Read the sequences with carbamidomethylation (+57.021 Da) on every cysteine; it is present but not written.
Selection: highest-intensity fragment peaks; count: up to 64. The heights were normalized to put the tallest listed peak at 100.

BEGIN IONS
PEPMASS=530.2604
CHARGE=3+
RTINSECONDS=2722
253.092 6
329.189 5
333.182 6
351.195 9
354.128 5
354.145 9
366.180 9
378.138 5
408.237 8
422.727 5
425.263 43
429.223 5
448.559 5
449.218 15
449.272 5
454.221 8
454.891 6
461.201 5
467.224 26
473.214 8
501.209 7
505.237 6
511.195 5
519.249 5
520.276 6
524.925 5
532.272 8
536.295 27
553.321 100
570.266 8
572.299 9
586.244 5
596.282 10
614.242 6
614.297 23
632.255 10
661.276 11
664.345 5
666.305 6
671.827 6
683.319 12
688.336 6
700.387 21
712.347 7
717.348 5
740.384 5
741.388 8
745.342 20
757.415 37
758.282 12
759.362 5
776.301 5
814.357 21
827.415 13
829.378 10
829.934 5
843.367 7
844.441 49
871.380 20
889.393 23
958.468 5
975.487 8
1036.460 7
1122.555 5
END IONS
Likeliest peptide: LEHSFMSGFQIHR
Estimated confidence: confident
Lower-ranked matches: none found
Mods: none | Molecular formula: C71H105N21O19S | Mass error: -1.4 ppm | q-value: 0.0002 | Measured neutral mass: 1587.759 Da | Stretches of unproven order: L1-S4, I11-R13
What each peak is:
| m/z | ion |
|---|---|
| 354.145 | int. EHS |
| 408.237 | y3-NH3 |
| 422.727 | y7^2+ |
| 425.263 | y3 |
| 449.218 | b4-H2O |
| 467.224 | b4 |
| 501.209 | int. EHSF |
| 536.295 | y4-NH3 |
| 553.321 | y4 |
| 596.282 | b5-H2O |
| 614.297 | b5 |
| 700.387 | y5 |
| 740.384 | y6-NH3 |
| 745.342 | b6 |
| 757.415 | y6 |
| 814.357 | b7-H2O |
| 827.415 | y7-NH3 |
| 844.441 | y7 |
| 871.380 | b8-H2O |
| 889.393 | b8 |
| 958.468 | y8-NH3 |
| 975.487 | y8 |
| 1036.460 | b9 |
| 1122.555 | y9 |

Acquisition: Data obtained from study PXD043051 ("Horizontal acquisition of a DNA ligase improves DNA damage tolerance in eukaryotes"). The sample was obtained from Adineta vaga. Cleaved with trypsin. The mass spectrometer used for acquisition was timsTOF Pro.